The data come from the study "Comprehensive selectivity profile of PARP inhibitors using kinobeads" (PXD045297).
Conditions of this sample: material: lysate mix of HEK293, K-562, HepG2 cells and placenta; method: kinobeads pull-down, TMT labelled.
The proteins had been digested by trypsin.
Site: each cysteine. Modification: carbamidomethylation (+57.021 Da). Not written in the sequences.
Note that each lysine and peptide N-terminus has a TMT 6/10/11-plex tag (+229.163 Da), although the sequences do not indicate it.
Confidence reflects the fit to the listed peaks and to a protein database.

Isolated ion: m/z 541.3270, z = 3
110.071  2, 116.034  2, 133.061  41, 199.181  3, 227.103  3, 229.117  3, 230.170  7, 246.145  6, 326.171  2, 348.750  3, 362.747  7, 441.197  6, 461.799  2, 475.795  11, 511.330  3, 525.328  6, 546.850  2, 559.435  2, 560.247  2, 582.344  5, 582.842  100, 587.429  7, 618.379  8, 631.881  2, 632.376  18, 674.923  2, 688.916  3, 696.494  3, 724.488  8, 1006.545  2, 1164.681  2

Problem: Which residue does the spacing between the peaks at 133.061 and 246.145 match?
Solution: With a residue mass of 113.084, leucine or isoleucine (L/I) matches the gap of 113.084.

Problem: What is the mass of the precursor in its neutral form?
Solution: Take the m/z, subtract 1.00728, multiply what remains by 3, and you get 1620.959 Da.

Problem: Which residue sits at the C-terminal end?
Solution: Asparagine, symbol N.

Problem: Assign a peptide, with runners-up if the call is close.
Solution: KHPEVDVLIN
Confidence: confident
Runners-up: -

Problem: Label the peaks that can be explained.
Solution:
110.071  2 immonium H, 116.034  2 y(1)-NH3+, 133.061  41 y(1)+, 199.181  3 ?, 227.103  3 int(PE), 229.117  3 y(2)-NH3+, 230.170  7 whole tag, 246.145  6 y(2)+, 326.171  2 int(PEV), 348.750  3 ?, 362.747  7 b(2)++, 441.197  6 int(PEVD), 461.799  2 ?, 475.795  11 b(4)++, 511.330  3 ?, 525.328  6 b(5)++, 546.850  2 ?, 559.435  2 a(1)+, 560.247  2 ?, 582.344  5 ?, 582.842  100 b(6)++, 587.429  7 b(1)+, 618.379  8 ?, 631.881  2 ?, 632.376  18 b(7)++, 674.923  2 ?, 688.916  3 b(8)++, 696.494  3 a(2)+, 724.488  8 b(2)+, 1006.545  2 ?, 1164.681  2 b(6)+